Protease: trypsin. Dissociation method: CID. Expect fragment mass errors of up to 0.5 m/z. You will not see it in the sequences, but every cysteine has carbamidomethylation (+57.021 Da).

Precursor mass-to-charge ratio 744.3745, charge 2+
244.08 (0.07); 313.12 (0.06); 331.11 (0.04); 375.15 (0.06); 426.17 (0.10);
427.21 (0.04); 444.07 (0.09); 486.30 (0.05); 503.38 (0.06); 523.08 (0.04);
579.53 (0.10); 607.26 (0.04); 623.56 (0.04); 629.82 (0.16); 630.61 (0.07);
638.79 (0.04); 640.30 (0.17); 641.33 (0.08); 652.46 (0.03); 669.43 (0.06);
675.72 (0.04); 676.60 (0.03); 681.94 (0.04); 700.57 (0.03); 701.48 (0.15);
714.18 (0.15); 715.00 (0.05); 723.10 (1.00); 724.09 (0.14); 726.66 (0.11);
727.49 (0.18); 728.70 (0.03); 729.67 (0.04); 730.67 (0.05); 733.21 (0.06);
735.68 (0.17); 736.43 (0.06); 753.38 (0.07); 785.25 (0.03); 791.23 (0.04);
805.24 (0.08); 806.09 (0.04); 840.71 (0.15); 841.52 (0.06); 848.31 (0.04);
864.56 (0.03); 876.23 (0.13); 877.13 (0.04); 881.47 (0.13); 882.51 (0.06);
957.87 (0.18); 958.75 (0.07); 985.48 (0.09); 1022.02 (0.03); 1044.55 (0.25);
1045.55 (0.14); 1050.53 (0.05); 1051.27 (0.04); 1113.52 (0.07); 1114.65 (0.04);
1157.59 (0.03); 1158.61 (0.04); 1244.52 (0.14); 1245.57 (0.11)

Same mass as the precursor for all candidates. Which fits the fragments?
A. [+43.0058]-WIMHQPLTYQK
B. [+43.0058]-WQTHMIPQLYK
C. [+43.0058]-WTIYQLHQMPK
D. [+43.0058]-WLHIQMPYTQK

C, peptide [+43.0058]-WTIYQLHQMPK. Number of matched b and y ions: 6 for A, 3 for B, 19 for C and 3 for D.

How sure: 0.90
Identified fragments:
mz,ion
244.08,y2
313.12,b2-H2O
331.11,b2
375.15,y3
426.17,b3-H2O
444.07,b3
486.30,y4-NH3
503.38,y4
579.53,y9++
607.26,b4
629.82,y10++
640.30,y5
641.33,y5 13C
735.68,p-H2O++
753.38,y6
848.31,b6
881.47,y7
882.51,y7 13C
985.48,b7
1044.55,y8
1045.55,y8 13C
1113.52,b8
1114.65,b8 13C
1157.59,y9
1244.52,b9
1245.57,b9 13C